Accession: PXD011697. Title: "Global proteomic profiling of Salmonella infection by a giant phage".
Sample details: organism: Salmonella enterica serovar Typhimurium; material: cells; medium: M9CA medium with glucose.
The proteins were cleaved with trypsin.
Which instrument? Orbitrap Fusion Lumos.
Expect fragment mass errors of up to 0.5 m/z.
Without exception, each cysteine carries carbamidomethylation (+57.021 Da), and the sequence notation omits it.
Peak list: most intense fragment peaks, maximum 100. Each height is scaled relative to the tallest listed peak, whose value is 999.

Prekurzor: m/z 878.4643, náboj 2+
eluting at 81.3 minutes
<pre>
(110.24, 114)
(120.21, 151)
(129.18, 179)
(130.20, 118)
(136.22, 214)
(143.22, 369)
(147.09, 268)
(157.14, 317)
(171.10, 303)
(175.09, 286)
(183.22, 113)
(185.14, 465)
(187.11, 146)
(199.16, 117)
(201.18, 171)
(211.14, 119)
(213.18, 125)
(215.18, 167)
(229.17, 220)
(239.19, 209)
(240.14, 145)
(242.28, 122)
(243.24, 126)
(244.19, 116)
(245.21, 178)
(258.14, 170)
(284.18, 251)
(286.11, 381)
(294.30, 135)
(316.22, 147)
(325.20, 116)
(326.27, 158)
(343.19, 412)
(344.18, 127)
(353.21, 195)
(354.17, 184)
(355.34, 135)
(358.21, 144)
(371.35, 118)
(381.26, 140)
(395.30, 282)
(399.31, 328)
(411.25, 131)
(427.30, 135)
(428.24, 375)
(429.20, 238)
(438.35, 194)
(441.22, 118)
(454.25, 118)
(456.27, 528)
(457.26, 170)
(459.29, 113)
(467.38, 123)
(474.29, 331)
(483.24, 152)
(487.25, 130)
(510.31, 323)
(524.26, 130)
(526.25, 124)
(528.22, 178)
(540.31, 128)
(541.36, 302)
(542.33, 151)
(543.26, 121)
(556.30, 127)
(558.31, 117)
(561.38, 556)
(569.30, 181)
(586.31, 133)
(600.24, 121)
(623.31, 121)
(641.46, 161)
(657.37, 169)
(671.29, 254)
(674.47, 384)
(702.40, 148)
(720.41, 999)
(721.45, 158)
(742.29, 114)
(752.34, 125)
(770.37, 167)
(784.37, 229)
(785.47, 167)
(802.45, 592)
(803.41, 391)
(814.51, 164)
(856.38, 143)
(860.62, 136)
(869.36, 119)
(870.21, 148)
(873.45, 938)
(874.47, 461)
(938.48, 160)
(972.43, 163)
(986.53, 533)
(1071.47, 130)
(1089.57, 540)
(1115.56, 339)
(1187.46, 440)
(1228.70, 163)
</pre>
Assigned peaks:
  175.09 y1+ +R
  474.29 y4+ +ANN
  561.38 y5+ +S
  674.47 y6+ +L
  802.45 y7+ +Q
  873.45 y8+ +A
  986.53 y9+ +L
  1115.56 y10+ +E
  558.31 y10++
  1228.70 y11+ +L
  185.14 b2+ +AL
  284.18 b3+ +V
  399.31 b4+ +D
  528.22 b5+ +E
  641.46 b6+ +L
  770.37 b7+ +E
  456.27 y4-H2O+
  657.37 y6-NH3+
  381.26 b4-H2O+
  510.31 b5-H2O+
  623.31 b6-H2O+
  752.34 b7-H2O+
  157.14 a2+ or y1-H2O+
  803.41 y7+ 13C
  874.47 y8+ 13C
Rank 1: ALVDELELAQLSANNR, 99%
PTMs: none
Calculated mass: 1754.9163 Da
Precursor error: -1.3 ppm
Explained intensity: 37%
Cleavages seen: 12 of 15
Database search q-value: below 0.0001
Residues the ladder does not order: A1-L2, A13-N15